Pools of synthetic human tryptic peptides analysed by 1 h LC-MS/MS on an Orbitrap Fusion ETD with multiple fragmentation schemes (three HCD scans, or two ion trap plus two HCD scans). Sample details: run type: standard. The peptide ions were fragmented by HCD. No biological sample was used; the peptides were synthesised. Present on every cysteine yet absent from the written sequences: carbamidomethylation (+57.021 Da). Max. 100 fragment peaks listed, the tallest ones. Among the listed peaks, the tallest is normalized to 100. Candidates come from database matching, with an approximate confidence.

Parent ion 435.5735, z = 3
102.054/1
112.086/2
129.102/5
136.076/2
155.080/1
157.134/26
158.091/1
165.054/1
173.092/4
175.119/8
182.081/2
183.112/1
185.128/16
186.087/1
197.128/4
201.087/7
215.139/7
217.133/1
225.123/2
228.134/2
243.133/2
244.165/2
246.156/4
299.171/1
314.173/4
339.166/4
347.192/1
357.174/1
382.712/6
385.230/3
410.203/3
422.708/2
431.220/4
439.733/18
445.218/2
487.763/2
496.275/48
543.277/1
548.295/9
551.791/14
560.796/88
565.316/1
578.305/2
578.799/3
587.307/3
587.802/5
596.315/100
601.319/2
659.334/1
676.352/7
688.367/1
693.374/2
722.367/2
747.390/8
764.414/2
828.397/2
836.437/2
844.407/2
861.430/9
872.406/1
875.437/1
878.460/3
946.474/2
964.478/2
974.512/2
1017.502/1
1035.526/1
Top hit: LAELNAQYRAR (0.99)
Chemical formula: C56H93N19O17 | Calculated monoisotopic mass: 1303.6997 Da | Precursor mass error: -0.8 ppm | Intensity explained: 90% | Cleavages seen: 9 of 10 | Precursor neutral mass: 1303.699 Da
Peak annotations: immonium E (102.054); immonium R-NH3 (112.086); immonium Y (136.076); a2+ (157.134); y1-NH3+ (158.091); internal AE-CO (173.092); y1+ (175.119); b2+ (185.128); internal NA (186.087); internal AE (201.087); internal EL-CO (215.139); internal EL-H2O (225.123); internal LN (228.134); internal EL (243.133); y2+ (246.156); internal LNA (299.171); b3+ (314.173); internal ELN-H2O (339.166); y5++ (347.192); internal ELN (357.174); y6++ (382.712); y3-NH3+ (385.230); y7-NH3++ (431.220); y7++ (439.733); y8-NH3++ (487.763); y8++ (496.275); y4-NH3+ (548.295); y9-H2O++ (551.791); y9++ (560.796); y4+ (565.316); y10-H2O++ (587.307); y10-NH3++ (587.802); y10++ (596.315); y5-NH3+ (676.352); y5+ (693.374); y6-NH3+ (747.390); y6+ (764.414); y7-NH3+ (861.430); y7+ (878.460); y8-NH3+ (974.512)